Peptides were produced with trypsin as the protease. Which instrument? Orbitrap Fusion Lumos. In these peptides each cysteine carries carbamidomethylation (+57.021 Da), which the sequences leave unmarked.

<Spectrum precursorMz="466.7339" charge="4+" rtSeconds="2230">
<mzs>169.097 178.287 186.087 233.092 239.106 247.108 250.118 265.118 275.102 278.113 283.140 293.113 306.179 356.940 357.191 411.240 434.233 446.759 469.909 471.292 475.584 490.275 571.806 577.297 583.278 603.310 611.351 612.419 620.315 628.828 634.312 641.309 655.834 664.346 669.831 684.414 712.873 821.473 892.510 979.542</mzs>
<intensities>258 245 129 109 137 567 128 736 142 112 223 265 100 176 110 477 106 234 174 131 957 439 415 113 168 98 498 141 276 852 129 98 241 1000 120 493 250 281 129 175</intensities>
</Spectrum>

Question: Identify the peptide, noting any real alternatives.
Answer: EYFPANYSAHGRPNIK (99%)

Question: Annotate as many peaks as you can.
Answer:
169.097	PA internal
186.087	AN internal
250.118	NY-CO internal
265.118	a2
275.102	b2-H2O
278.113	NY internal
283.140	PAN internal
293.113	b2
356.940	y13++++
357.191	y13++++ iso1
411.240	y7++
446.759	y8++
471.292	y4
475.584	y13+++
490.275	y9++
571.806	y10++
620.315	y11-NH3++
628.828	y11++
655.834	y12-NH3++
664.346	y12++
684.414	y6
712.873	y13++
821.473	y7
892.510	y8
979.542	y9